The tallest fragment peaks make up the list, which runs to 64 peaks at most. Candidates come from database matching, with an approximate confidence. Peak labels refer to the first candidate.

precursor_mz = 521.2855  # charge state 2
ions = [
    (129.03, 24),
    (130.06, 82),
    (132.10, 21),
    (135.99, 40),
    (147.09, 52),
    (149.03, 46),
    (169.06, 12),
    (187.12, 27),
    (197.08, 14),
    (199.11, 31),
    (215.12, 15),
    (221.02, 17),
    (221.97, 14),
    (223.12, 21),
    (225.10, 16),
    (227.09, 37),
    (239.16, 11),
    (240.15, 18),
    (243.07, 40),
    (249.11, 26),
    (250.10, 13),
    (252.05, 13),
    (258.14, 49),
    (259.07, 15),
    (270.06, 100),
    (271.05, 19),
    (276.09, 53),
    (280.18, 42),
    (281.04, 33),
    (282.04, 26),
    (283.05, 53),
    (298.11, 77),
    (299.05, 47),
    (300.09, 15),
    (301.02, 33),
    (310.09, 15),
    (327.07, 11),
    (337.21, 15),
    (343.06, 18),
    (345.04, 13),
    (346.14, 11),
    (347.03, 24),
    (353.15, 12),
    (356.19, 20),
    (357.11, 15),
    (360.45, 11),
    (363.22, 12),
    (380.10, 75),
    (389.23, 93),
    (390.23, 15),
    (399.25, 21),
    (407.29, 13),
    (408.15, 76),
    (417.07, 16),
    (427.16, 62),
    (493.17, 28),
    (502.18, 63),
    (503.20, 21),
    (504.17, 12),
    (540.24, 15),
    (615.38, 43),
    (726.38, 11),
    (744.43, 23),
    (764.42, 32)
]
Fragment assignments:
y1 +K	147.09
y2 +E	276.09
y3 +L	389.23
y4 +L	502.18
y5 +L	615.38
y6 +E	744.43
b2 +[Ammonia-loss]-QW	298.11
b3 +E	427.16
b4 +L	540.24
y6-18	726.38
b2-18	280.18
a2	270.06
y3 13C	390.23
y4 13C	503.20
ID: [Ammonia-loss]-QWELLLEK - confident, 99%
Formula: C50H76N10O14; Protein's organism: Rattus norvegicus; Measured neutral mass: 1040.556 Da; Stretches of unproven order: Q1-W2

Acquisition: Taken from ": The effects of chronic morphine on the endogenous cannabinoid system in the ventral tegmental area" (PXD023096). Organism(s): Rattus norvegicus. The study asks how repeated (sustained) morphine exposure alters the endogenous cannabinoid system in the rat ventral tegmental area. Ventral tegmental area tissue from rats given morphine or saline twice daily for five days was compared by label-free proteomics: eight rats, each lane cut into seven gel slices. Conditions of this sample: strain: Sprague Dawley; material: ventral tegmental area tissue; extract: RIPA lysate, SDS-PAGE in-gel trypsin digest. Source instrument: Orbitrap Fusion Lumos. Fragment tolerance: 0.5 m/z.